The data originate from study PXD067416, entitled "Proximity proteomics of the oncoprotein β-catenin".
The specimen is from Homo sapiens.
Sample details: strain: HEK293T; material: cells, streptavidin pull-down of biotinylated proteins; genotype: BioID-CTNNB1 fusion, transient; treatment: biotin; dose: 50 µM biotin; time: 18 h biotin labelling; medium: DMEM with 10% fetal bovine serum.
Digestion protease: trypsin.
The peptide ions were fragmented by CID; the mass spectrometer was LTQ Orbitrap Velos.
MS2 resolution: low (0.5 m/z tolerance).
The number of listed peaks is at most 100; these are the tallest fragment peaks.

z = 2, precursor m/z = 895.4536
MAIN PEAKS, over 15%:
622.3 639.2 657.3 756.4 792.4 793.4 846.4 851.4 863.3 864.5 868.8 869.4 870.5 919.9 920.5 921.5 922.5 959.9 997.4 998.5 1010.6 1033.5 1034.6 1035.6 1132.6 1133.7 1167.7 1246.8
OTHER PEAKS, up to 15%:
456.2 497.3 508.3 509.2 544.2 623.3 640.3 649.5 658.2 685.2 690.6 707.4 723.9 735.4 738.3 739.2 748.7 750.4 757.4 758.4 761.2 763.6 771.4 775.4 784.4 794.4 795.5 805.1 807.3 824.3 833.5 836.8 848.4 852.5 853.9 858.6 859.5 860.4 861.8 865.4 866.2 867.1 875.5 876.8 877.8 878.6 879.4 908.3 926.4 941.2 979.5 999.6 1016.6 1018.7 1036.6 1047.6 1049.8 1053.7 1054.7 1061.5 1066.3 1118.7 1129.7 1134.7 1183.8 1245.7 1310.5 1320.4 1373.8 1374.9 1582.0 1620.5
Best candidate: TGDAAQIVIGAGINMAMR at M+1 (confidence 85%) or TGDAAQIVIGAGIN(+0.98)MAMR (confidence 5%)
Monoisotopic mass: 1787.9022 Da
Intensity explained: 58%
Cleavages seen: 10 of 17
Taxon: Escherichia coli
Peak annotations (first sequence):
y4	508.3
y5	622.3
y6	735.4
y7	792.4
y8	863.3
y9	920.5
y10	1033.5
y11	1132.6
y12	1245.7
y13	1373.8
b6	544.2
b7	657.3
b8	756.4
b9	869.4
b10	926.4
b11	997.4
b13	1167.7
y7-NH3	775.4
y8-NH3	846.4
b7-H2O	639.2
b8-H2O	738.3
b8-NH3	739.2
b9-H2O	851.4
b11-H2O	979.5
y5 isotope	623.3
b8 isotope	757.4
y7 isotope	793.4
b9-H2O isotope	852.5
b9 isotope	870.5
y9 isotope	921.5
y10 isotope	1034.6
y11 isotope	1133.7
y13 isotope	1374.9